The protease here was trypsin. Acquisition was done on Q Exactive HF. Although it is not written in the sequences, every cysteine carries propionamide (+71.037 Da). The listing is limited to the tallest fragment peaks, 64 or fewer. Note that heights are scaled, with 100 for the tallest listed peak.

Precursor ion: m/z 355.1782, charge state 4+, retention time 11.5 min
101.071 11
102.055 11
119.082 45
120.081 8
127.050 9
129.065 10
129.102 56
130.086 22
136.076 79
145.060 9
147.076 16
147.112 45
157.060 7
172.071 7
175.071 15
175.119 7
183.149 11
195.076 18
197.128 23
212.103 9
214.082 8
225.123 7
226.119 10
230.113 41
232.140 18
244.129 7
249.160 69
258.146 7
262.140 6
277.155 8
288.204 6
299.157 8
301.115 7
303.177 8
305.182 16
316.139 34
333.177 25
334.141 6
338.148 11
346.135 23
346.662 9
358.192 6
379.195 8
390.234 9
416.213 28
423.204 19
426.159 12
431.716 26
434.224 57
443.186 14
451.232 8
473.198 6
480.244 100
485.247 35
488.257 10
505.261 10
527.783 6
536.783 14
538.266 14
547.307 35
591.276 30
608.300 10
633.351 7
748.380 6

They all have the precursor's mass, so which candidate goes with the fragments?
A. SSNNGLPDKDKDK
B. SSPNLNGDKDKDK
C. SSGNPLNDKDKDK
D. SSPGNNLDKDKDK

Pick C, SSGNPLNDKDKDK. Matching the b and y ions to the spectrum gives 7 for A, 7 for B, 13 for C and 9 for D.

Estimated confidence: high
Fragment matches: 129.10 [y1-H2O], 147.11 [y1], 431.72 [y7++], 346.14 [b4], 130.09 [y1-NH3], 423.20 [y7-NH3++], 147.08 [a2], 175.07 [b2], 536.78 [y9++], 443.19 [b5], 426.16 [b5-NH3], 488.26 [y8++], 505.26 [y4], 390.23 [y3], 214.08 [b3-H2O], 157.06 [b2-H2O], 244.13 [y2-H2O], 633.35 [y5], 358.19 [y9+++], 527.78 [y9-H2O++], 262.14 [y2], 748.38 [y6], 473.20 [internal-NDKD]